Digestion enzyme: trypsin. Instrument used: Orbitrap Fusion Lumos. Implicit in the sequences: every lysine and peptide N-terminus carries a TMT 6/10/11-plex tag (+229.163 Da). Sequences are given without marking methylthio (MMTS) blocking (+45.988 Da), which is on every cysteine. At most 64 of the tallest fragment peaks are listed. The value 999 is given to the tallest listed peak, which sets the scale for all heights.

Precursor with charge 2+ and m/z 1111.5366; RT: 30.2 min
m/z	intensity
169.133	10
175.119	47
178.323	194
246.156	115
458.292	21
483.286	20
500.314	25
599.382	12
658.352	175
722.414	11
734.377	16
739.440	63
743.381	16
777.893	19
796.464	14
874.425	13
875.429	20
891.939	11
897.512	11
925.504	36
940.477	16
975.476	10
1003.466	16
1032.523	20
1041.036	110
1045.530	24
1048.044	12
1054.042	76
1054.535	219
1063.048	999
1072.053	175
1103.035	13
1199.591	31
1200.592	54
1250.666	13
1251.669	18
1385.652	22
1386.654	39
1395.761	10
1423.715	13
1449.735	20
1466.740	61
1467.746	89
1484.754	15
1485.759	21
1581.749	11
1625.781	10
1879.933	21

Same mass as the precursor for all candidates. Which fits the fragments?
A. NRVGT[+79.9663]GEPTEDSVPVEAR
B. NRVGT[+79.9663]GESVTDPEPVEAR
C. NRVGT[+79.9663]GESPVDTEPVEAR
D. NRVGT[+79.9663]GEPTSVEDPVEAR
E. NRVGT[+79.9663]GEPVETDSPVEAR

E; NRVGT[+79.9663]GEPVETDSPVEAR.

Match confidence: secure
Matched peaks: 175.119 -> y1 +R | 246.156 -> y2 +A | 658.352 -> y6 | 874.425 -> y8 +TD | 1003.466 -> y9 +E | 1199.591 -> y11 +PV | 1385.652 -> y13 +GE | 500.314 -> b2 +NR | 599.382 -> b3 +V | 483.286 -> b2-NH3 | 739.440 -> b5-H3PO4 | 796.464 -> b6-H3PO4 | 925.504 -> b7-H3PO4 | 1250.666 -> b10-H3PO4 | 1466.740 -> b12-H3PO4 | 1251.669 -> b10-H3PO4 M+1 | 1467.746 -> b12-H3PO4 M+1